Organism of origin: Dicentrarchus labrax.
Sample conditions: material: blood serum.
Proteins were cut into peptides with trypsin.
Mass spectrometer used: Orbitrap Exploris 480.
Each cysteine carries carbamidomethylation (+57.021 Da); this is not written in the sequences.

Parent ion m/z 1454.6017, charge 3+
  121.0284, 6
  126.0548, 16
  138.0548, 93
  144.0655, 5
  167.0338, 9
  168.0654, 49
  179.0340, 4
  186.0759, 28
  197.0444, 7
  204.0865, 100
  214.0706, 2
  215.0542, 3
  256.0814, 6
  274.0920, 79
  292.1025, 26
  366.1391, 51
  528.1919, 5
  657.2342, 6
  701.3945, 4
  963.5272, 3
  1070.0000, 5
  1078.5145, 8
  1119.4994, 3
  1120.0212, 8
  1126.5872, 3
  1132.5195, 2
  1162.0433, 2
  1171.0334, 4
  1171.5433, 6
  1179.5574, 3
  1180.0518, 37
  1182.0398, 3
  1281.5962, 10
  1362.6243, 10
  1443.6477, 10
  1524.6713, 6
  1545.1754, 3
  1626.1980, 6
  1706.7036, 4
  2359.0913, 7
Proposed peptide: not identified
Observed mass: 4360.783 Da